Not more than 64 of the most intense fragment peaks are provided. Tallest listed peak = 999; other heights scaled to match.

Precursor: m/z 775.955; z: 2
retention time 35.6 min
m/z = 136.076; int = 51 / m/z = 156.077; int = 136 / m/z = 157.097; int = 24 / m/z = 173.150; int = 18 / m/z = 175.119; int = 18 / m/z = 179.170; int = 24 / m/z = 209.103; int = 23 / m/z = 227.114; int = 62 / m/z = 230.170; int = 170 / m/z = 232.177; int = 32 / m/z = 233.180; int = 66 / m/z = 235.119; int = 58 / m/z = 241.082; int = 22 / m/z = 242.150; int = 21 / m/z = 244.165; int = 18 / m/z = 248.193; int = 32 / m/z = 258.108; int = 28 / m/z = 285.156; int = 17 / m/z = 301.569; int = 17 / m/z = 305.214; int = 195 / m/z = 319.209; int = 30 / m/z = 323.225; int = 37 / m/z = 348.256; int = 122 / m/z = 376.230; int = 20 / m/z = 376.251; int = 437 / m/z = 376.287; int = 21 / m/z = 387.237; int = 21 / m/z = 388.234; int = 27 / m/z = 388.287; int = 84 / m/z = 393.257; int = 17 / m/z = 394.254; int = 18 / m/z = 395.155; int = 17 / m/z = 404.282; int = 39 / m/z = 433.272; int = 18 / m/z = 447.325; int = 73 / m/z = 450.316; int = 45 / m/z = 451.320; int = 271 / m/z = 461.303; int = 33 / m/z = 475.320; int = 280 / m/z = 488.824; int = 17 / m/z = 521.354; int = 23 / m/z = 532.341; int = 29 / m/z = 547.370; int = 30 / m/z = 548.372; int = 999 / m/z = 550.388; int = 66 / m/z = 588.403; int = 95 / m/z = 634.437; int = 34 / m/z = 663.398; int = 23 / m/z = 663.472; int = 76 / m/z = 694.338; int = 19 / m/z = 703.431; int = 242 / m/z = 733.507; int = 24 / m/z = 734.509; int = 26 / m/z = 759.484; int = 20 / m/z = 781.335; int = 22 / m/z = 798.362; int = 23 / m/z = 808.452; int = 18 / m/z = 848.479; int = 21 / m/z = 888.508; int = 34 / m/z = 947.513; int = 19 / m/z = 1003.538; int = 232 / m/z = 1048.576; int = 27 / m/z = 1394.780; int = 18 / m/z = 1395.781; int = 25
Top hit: [TMTpro]-AVLDANDPK[TMTpro], probability 98%
Molecular formula: C56[13C]14H117N13[15N]4O21
Monoisotopic mass: 1549.8961 Da
Bond coverage: 7 of 8
Order not shown by the fragments: A5-N6
Identified fragments: y2 at 548.372, b1 at 376.251, b2 at 475.320, y1 at 451.320, b4 at 703.431, b7 at 1003.538, whole tag at 305.214, a1 at 348.256, b3 at 588.403, a2 at 447.325, b6 at 888.508, y3 at 663.398, y5 at 848.479

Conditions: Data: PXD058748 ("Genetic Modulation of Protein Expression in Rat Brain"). The sample under study is from Rattus norvegicus. Recorded for this sample: material: whole brain. The digesting enzyme was trypsin. The instrument in this experiment was Orbitrap Fusion; ions were fragmented by HCD.